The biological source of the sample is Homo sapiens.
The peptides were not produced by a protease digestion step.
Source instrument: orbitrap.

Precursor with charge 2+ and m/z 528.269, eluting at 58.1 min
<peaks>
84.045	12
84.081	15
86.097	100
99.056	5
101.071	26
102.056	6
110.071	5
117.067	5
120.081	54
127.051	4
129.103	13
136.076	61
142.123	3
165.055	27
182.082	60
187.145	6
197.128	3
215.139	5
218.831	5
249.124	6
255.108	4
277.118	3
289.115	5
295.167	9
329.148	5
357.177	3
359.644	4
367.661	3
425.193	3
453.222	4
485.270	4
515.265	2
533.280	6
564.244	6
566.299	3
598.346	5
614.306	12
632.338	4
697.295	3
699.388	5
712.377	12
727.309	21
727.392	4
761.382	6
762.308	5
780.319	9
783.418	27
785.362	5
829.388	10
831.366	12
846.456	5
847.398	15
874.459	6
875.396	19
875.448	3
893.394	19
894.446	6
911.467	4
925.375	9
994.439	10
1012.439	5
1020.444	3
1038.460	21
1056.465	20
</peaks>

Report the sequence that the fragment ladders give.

Converting the precursor at m/z 528.269 (2+) to neutral mass gives 1054.523 Da.

Reading the y ions from the C-terminus, with water plus a proton (19.018) as the start:
y1 182.082: +163.064 = Y
y2 329.148: +147.066 = F
y4 598.346: +269.198 = a gap (could be L/I + R, in either order)
y5 712.377: +114.031 = N
y6 783.418: +71.041 = A
y7 911.467: +128.049 = Q
From: last y ion; to: whole peptide (MH+); difference: 144.06 = a gap (could be G + S, in either order)

In the b series, reading runs from the N-terminus and begins at a proton (1.007):
b? 614.306: +613.299 = an unassigned stretch
b? 727.392: +113.086 = L/I
b? 874.459: +147.067 = F
From the last b ion to the whole peptide (MH+, less water): 163.06 = Y

b 614.306 plus y 598.346 differs from the neutral mass plus two protons by 156.11 = R

Together the steps give (144.06 Da)QANRLFY, with each open stretch written as its mass. I and L are not distinguished.

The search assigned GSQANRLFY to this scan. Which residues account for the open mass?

144.06: GS, 144.053 by calculation
Its calculated mass is 1054.520 Da, and the precursor gives 1054.523.

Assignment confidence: 0.99
Annotated peaks:
84.05: imm. Q-17
86.10: imm. L/I
101.07: imm. Q
117.07: a2
120.08: imm. F
127.05: b2-18
136.08: imm. Y
182.08: y1
255.11: b3-18
329.15: y2
598.35: y4
614.31: b6
699.39: a7
712.38: y5
727.39: b7
783.42: y6
846.46: a8
874.46: b8
894.45: y7-17
911.47: y7